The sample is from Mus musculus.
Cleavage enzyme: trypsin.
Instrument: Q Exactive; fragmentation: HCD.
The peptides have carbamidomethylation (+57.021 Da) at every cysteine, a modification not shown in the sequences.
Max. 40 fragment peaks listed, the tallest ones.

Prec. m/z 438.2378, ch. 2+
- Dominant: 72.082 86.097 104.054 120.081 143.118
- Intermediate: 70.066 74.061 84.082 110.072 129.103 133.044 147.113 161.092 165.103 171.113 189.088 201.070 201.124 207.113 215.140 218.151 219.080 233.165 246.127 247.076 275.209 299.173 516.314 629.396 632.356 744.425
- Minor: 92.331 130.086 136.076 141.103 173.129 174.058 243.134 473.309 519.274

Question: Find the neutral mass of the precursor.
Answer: Subtract 1.00728 from the m/z and multiply the result by 2: 874.461 Da.

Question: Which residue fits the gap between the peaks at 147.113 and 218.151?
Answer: The residue mass of alanine (A) is 71.037, which matches the gap of 71.038.

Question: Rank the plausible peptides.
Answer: MDIANLAK
ID confidence: almost certain

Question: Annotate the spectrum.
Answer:
mz,ion
147.11,y1+
218.15,y2+
516.31,y5+
629.40,y6+
744.43,y7+
247.08,b2+
129.10,y1-H2O+
130.09,y1-NH3+
201.12,y2-NH3+
219.08,a2+
299.17,IAN internal
84.08,imm K-NH3
86.10,imm L/I
104.05,imm M

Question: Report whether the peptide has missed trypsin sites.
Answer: There are none.

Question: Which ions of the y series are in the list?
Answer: y1, y2, y5, y6 and y7.

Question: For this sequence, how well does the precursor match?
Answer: The calculated m/z comes out at 438.2364, for an error of +3.2 ppm.

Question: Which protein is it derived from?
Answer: Rac GTPase-activating protein 1 (Racgap1, Q9WVM1), residues 492 to 499.